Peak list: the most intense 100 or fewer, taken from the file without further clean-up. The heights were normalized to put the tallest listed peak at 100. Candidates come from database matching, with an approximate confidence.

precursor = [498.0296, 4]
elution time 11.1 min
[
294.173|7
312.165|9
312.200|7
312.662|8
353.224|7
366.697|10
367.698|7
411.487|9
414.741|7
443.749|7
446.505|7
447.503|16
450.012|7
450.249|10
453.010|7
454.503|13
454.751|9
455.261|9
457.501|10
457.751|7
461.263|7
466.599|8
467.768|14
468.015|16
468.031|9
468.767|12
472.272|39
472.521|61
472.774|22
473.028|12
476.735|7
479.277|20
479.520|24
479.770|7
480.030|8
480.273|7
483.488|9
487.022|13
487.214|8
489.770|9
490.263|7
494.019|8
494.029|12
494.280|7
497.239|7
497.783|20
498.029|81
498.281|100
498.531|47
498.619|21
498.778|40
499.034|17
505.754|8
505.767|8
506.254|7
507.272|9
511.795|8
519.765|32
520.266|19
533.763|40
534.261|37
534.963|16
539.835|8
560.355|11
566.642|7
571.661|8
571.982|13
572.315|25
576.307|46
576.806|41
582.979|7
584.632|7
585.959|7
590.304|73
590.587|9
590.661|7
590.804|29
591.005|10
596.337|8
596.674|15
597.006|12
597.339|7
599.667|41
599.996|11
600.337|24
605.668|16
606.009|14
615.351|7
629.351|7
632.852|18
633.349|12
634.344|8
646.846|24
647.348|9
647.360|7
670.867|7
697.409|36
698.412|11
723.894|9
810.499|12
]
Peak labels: 366.697 b6(2+) | 498.029 precursor(4+) | 498.281 precursor(4+) 13C | 498.531 precursor(4+) 13C2 | 498.778 precursor(4+) 13C3 | 533.763 b9(2+) | 534.261 b9(2+) 13C | 560.355 y5 | 571.982 b14(3+) | 572.315 b14(3+) 13C | 590.304 b10(2+) | 590.804 b10(2+) 13C | 605.668 b15(3+) | 629.351 y11(2+) | 646.846 b11(2+) | 647.348 b11(2+) 13C | 697.409 y6 | 698.412 y6 13C | 810.499 y7
Best match: ARNSFRYNGLIHRKTVG
Certainty: very strong
Modifications: none
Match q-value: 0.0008
Source protein: Large ribosomal subunit protein eL28 (Rpl28, P41105)
Taxon: Mus musculus
Stretches of unproven order: A1-R6, Y7-G9, R13-K14, V16-G17

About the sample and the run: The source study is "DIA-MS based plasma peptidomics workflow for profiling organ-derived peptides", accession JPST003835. Derived from Mus musculus. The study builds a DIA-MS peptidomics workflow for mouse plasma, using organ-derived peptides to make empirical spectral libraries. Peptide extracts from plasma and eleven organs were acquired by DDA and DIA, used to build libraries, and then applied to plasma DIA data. The peptides were analyzed without enzymatic digestion. The instrument was timsTOF HT.